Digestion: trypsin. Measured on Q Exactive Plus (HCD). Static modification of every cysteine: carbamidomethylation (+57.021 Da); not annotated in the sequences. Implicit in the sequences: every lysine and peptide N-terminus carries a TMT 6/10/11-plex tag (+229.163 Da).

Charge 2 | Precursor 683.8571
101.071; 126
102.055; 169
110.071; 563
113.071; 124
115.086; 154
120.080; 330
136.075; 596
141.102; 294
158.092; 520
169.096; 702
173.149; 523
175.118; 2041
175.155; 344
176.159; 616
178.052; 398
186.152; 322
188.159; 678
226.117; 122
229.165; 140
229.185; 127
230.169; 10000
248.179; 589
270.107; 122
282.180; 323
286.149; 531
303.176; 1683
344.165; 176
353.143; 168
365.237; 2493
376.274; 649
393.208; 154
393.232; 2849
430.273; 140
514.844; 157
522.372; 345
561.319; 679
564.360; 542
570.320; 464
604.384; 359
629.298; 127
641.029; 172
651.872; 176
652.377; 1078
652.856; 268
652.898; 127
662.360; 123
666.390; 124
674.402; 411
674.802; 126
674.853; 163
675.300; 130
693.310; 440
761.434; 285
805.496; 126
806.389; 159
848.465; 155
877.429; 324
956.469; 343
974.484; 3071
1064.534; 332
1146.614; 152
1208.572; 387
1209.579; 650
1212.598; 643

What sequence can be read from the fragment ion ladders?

A neutral mass of 1365.700 Da follows from the precursor at m/z 683.8571 with charge 2+.

Reading from the C-terminal end, the y series starts at water plus a proton (19.018):
y1 175.118: +156.100 = R
y2 303.176: +128.058 = Q
y(n) 693.310: +390.134 = an open gap
y(n) 806.389: +113.079 = L/I
y(n) 877.429: +71.040 = A
y(n) 974.484: +97.055 = P
Step from the final y ion to the whole peptide (MH+): 392.22 = Y with the terminal +229.16

b series, reading in from the N-terminus, initial value a proton (1.007):
b1 393.232: +392.225 = Y with the terminal +229.16
b3 561.319: +168.087 = a gap (could be A + P, in either order)
b4 674.402: +113.083 = L/I
b5 761.434: +87.032 = S
b6 848.465: +87.031 = S
b8 1064.534: +216.069 = a gap (could be D + T, or E + S, in either order)
Remaining mass between the last b ion and MH+ - H2O: 284.16 = a gap (could be Q + R, in either order)

Combined: YPALSS{216.069}QR. These steps give only the mass of each gap. Each L may be isoleucine.

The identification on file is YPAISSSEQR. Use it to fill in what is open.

- SE: calculated 216.075, observed 216.069
Peptide mass: 1365.709 Da (calculated).

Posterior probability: 99%
Interpreted peaks: intact tag at 230.169 | y(9) at 974.484 | b(1) at 393.232 | a(1) at 365.237 | y(1) at 175.118 | y(2) at 303.176 | int(PA) at 169.096 | b(3) at 561.319 | Y immonium at 136.075 | y(2)-NH3 at 286.149 | y(1)-NH3 at 158.092 | y(6) at 693.310 | b(4) at 674.402 | y(9)-H2O at 956.469 | b(8) at 1064.534 | y(8) at 877.429 | int(PAI) at 282.180 | int(PA-CO) at 141.102 | b(5) at 761.434 | E immonium at 102.055 | parent-H2O(2+) at 674.853 | y(7) at 806.389 | b(6) at 848.465 | y(6)-H2O at 675.300 | Q immonium at 101.071